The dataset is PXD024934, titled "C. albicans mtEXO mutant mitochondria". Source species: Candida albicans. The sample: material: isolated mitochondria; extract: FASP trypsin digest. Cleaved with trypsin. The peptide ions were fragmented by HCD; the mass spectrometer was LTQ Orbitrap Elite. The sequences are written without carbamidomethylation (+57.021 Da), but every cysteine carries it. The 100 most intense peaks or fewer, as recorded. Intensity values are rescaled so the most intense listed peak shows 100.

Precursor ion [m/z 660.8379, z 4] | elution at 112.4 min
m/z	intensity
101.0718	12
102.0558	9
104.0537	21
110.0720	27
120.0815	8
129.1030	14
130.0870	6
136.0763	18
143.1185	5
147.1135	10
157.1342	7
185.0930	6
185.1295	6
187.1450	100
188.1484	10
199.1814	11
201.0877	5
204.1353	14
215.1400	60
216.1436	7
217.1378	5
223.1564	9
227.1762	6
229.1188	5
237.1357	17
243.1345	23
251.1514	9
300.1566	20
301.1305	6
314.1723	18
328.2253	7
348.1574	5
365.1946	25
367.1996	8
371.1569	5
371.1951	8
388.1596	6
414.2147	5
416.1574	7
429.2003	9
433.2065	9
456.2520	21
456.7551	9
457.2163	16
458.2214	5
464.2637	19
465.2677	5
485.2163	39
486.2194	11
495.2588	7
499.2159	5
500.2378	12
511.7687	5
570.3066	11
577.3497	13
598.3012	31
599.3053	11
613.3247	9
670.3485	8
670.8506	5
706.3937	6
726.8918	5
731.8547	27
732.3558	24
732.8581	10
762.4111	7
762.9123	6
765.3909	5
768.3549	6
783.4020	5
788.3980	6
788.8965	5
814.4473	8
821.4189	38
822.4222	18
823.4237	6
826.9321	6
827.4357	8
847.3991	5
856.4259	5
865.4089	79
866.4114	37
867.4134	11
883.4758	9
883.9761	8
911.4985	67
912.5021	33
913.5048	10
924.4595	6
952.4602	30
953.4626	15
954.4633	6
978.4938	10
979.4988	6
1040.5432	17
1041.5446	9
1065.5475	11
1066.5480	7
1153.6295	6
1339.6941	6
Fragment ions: 101.0718 is immonium Q, 102.0558 is immonium E, 104.0537 is immonium M, 110.0720 is immonium H, 129.1030 is y1-H2O, 130.0870 is y1-NH3, 136.0763 is immonium Y, 147.1135 is y1, 204.1353 is y2, 237.1357 is b2, 348.1574 is int PSY, 365.1946 is b3, 367.1996 is y3, 371.1569 is int PGTD, 414.2147 is int YHI, 433.2065 is y8 2+, 464.2637 is b4, 465.2677 is b4 isotope, 485.2163 is int PSYH, 486.2194 is int PSYH isotope, 495.2588 is y4, 499.2159 is int PGTDQ, 577.3497 is b5, 598.3012 is int PSYHI, 599.3053 is int PSYHI isotope, 706.3937 is b6, 731.8547 is y13 2+, 732.3558 is y13 2+ isotope, 732.8581 is y13 2+ 2nd isotope, 768.3549 is y7, 788.3980 is y14 2+, 788.8965 is y14 2+ isotope, 821.4189 is b7, 822.4222 is b7 isotope, 823.4237 is b7 2nd isotope, 847.3991 is y8-H2O, 865.4089 is y8, 866.4114 is y8 isotope, 867.4134 is y8 2nd isotope, 924.4595 is a8, 952.4602 is b8, 953.4626 is b8 isotope, 954.4633 is b8 2nd isotope, 978.4938 is y9, 979.4988 is y9 isotope, 1065.5475 is b9, 1066.5480 is b9 isotope
First choice: VHQVLEDMIIPSYHIPGTDQYGK
Probability correct: 0.99
PTMs: none | Formula: C119H182N30O36S | Theoretical neutral mass: 2639.3054 Da | Precursor mass error: +6.5 ppm | Bonds covered: 16 of 22 | From protein: Sphingosine N-acyltransferase (LAG1, Q5A879) | Organism: Candida albicans | Observed mass: 2639.322 Da | Residues the ladder does not order: V1-H2, P11-H14, G17-D19